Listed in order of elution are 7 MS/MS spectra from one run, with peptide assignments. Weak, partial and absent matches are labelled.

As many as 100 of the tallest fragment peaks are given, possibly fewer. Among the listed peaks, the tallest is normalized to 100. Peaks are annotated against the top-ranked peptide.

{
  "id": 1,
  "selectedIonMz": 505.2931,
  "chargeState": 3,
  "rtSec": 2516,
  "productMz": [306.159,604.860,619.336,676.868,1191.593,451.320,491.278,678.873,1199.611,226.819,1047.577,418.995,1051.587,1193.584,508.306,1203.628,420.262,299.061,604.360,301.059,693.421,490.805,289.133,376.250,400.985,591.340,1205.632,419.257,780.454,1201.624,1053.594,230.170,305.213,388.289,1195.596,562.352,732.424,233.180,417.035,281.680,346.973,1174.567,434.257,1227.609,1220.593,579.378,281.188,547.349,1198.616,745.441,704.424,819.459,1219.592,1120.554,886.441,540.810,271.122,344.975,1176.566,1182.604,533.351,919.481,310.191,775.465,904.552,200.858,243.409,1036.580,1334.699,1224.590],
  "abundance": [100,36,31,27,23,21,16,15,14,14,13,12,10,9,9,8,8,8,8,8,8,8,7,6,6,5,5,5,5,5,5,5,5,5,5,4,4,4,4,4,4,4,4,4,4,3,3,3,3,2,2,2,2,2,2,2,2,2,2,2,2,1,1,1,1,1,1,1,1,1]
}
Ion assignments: 451.32 is y1+ | 579.38 is y2+ | 693.42 is y4+ | 780.45 is y5+ | 376.25 is b1+ | 491.28 is b2+ | 619.34 is b3+ | 732.42 is b4+ | 819.46 is b5+ | 562.35 is y2-NH3+ | 281.68 is y2-NH3++ | 310.19 is y3-NH3++ | 591.34 is a3+ | 704.42 is a4+ | 305.21 is intact tag
Leading candidate: (+304.21)-ADQLSGGQK(+304.21) picked at isotope +2 (confidence 90%)
Calculated mass: 1510.8601 Da
Bonds covered: 7 of 8
Stretches of unproven order: none

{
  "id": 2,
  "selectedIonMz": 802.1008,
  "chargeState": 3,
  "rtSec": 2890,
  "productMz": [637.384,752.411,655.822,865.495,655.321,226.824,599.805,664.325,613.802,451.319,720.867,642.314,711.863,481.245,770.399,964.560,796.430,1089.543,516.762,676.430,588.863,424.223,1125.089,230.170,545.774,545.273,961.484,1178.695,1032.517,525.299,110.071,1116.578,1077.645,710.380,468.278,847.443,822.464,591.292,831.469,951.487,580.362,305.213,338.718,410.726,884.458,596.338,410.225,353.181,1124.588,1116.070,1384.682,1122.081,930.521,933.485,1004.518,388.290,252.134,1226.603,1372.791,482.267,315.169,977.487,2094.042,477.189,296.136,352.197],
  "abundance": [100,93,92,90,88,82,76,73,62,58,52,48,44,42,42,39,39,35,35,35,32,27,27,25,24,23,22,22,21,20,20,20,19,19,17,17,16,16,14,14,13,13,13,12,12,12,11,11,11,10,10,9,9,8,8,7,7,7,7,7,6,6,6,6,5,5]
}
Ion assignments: 451.32 is y1+ | 580.36 is y2+ | 637.38 is y3+ | 752.41 is y4+ | 865.50 is y5+ | 964.56 is y6+ | 1077.65 is y7+ | 1178.70 is y8+ | 468.28 is b1+ | 596.34 is b2+ | 710.38 is b4+ | 847.44 is b5+ | 424.22 is b5++ | 961.48 is b6+ | 481.25 is b6++ | 1032.52 is b7+ | 516.76 is b7++ | 1089.54 is b8+ | 545.27 is b8++ | 1226.60 is b9+ | 613.80 is b9++ | 664.33 is b10++ | 720.87 is b11++ | 770.40 is b12++ | 884.46 is b14++ | 977.49 is b16++ | 655.32 is b10-H2O++ | 711.86 is b11-H2O++ | 933.49 is a6+ | 1004.52 is a7+ | 796.43 is precursor-NH3+++ | 296.14 is int(GHT) | 352.20 is int(HTL) | 110.07 is imm(H) | 305.21 is intact tag | 545.77 is b8++ isotope | 655.82 is b10-H2O++ isotope
Leading candidate: (+304.21)-YQGGHNAGHTLVIN(+0.98)GEK(+304.21) (confidence 99%)
Calculated mass: 2403.2792 Da
Precursor mass error: +0.6 ppm
Bonds covered: 15 of 16
Stretches of unproven order: none

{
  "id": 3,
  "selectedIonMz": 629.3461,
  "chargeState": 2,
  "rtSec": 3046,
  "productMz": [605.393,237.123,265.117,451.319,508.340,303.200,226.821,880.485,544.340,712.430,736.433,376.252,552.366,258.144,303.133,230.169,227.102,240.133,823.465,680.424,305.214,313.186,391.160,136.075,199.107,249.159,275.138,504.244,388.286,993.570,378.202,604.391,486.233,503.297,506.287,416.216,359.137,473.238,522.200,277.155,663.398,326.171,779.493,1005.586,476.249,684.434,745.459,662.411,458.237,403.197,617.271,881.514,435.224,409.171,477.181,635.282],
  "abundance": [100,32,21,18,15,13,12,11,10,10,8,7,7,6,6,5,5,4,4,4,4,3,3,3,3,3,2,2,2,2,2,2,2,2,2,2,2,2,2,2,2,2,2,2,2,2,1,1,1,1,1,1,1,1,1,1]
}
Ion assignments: 451.32 is y1+ | 508.34 is y2+ | 605.39 is y3+ | 736.43 is y4+ | 823.47 is y5+ | 880.49 is y6+ | 993.57 is y7+ | 265.12 is b2+ | 378.20 is b3+ | 435.22 is b4+ | 504.24 is b5-H2O+ | 635.28 is b6-H2O+ | 237.12 is a2+ | 240.13 is int(IGS-H2O) | 249.16 is int(YI-CO) | 258.14 is int(IGS) | 277.16 is int(YI) | 136.08 is imm(Y) | 305.21 is intact tag
Leading candidate: TYIGSMPGK(+304.21) (confidence 99%)
Calculated mass: 1256.6759 Da
Precursor mass error: +1.3 ppm
Bonds covered: 7 of 8
Stretches of unproven order: T1-Y2

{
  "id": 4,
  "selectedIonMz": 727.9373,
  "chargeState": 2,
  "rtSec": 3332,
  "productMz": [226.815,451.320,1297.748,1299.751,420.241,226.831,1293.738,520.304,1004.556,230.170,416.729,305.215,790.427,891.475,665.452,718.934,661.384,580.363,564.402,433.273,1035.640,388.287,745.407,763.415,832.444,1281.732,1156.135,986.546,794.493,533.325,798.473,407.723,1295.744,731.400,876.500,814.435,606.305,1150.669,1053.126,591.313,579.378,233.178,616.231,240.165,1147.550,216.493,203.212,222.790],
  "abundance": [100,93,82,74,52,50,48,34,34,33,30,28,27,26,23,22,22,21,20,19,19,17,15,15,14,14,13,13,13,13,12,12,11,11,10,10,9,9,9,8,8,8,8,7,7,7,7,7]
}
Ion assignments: 451.32 is y1+ | 564.40 is y2+ | 665.45 is y3+ | 794.49 is y4+ | 1035.64 is y6+ | 420.24 is b1+ | 533.33 is b2+ | 661.38 is b3+ | 790.43 is b4+ | 891.48 is b5+ | 1004.56 is b6+ | 986.55 is b6-H2O+ | 718.93 is precursor-H2O++ | 305.22 is intact tag
Leading candidate: (+304.21)-DIQQ(+0.98)TIK(+304.21) (confidence 99%)
Calculated mass: 1453.8637 Da
Precursor mass error: -2.5 ppm
Bonds covered: 6 of 6
Stretches of unproven order: none

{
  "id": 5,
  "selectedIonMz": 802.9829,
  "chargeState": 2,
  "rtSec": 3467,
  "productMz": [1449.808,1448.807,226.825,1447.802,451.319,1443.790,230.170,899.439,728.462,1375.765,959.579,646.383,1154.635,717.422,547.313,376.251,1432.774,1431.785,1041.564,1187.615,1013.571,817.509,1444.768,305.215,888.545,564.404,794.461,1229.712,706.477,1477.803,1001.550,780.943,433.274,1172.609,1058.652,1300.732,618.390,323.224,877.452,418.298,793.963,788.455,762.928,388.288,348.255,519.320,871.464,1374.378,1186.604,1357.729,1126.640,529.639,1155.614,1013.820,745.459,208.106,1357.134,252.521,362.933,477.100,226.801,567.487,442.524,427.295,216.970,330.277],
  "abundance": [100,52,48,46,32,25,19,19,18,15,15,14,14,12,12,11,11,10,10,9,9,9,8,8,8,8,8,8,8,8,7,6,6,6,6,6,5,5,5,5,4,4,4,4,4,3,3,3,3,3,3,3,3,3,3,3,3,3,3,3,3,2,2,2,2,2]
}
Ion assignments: 451.32 is y1+ | 564.40 is y2+ | 817.51 is y5+ | 888.55 is y6+ | 959.58 is y7+ | 1058.65 is y8+ | 1229.71 is y10+ | 376.25 is b1+ | 433.27 is b2+ | 547.31 is b3+ | 646.38 is b4+ | 717.42 is b5+ | 788.46 is b6+ | 1041.56 is b9+ | 1154.64 is b10+ | 348.26 is a1+ | 519.32 is a3+ | 618.39 is a4+ | 1013.57 is a9+ | 794.46 is precursor-NH3++ | 305.22 is intact tag
Leading candidate: (+304.21)-AGNVAAD(-18.01)GVIK(+304.21) (confidence 85%)
Calculated mass: 1603.9543 Da
Precursor mass error: -1.9 ppm
Bonds covered: 8 of 10
Stretches of unproven order: D7-V9

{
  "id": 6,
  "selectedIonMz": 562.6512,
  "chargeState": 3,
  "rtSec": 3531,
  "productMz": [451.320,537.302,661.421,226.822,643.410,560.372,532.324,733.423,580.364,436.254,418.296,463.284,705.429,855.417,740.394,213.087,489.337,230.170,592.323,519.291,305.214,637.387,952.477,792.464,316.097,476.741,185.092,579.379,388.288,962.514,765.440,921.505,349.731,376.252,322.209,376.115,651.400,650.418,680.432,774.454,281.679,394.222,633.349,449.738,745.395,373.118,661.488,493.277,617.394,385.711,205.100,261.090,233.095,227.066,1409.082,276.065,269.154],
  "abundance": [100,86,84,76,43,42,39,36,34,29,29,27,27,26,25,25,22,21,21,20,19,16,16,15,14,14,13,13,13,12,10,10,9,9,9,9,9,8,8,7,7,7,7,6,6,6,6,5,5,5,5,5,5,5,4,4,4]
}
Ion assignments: 451.32 is y1+ | 580.36 is y2+ | 651.40 is y3+ | 765.44 is y4+ | 418.30 is b1+ | 489.34 is b2+ | 560.37 is b3+ | 661.42 is b4+ | 792.46 is b5+ | 921.51 is b6+ | 643.41 is b4-H2O+ | 774.45 is b5-H2O+ | 305.21 is intact tag
Leading candidate: (+304.21)-IAATMENAQ(+0.98)K(+304.21) (confidence 65%); (+304.21)-IAATMEN(+0.98)AQK(+304.21) (confidence 30%)
These differ only in where the modification sits.

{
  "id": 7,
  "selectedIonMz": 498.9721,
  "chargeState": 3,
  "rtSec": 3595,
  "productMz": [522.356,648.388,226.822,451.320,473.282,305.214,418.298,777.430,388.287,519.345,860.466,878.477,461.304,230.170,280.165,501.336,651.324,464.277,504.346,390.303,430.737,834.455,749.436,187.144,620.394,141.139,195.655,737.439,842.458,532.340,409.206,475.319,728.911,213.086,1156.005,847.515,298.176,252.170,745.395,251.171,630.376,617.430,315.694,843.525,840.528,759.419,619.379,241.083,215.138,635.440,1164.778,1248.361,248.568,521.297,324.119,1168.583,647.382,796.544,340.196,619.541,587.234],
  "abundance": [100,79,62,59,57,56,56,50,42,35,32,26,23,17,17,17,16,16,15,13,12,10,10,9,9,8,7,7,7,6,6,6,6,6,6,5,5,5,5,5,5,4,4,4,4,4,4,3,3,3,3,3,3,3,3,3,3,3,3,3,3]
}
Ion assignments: no assignments
Leading candidate: not identified

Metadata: Cleavage enzyme: trypsin. Acquisition was done on Orbitrap Fusion Lumos.